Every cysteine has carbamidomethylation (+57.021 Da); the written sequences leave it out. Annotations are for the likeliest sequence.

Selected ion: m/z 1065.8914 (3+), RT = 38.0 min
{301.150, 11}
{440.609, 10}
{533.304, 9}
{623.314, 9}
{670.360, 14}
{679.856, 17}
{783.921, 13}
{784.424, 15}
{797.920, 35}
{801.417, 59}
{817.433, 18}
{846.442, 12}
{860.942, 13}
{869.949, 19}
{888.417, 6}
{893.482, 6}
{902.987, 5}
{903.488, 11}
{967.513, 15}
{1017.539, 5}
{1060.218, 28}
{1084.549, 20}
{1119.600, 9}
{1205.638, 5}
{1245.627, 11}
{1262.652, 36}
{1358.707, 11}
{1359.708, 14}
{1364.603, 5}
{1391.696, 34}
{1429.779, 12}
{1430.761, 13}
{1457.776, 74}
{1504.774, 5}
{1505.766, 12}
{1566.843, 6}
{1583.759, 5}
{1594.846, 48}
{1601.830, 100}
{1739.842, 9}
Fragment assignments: {"533.304": "y5", "670.360": "y6 +H", "817.433": "y7 +F", "1017.539": "y9 +TV", "1205.638": "y11 +ST", "1262.652": "y12 +G", "1391.696": "y13 +E", "1504.774": "y14 +I", "1601.830": "y15 +P", "801.417": "y15^2", "869.949": "y16^2 +H", "301.150": "b3 +NSV", "888.417": "b8", "1245.627": "b11 +PLF", "623.314": "b11^2", "1358.707": "b12 +L", "679.856": "b12^2", "1457.776": "b13 +V", "1594.846": "b14 +H", "797.920": "b14^2", "846.442": "b15^2 +P", "902.987": "b16^2 +I", "967.513": "b17^2 +E", "860.942": "y16-H2O^2", "1429.779": "a13", "1566.843": "a14", "1060.218": "precursor-NH3^3", "1359.708": "b12 13C"}
Possible identities:
* NSVQSSERPLFLVHPIEGSTTVFHSLASR, near certain, 99%
Modified residues: none
Elemental formula: C141H223N41O44
Precursor mass error: +1.6 ppm
Share of listed intensity explained: 83%

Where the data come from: Sample: Homo sapiens. Recorded for this sample: run type: fraction series; strain: Hep3B; material: cells; health: hepatocellular carcinoma; method: Q Exactive, data-dependent LC-MS/MS; fraction: fraction 18. Tandem mass spectra were obtained by HCD.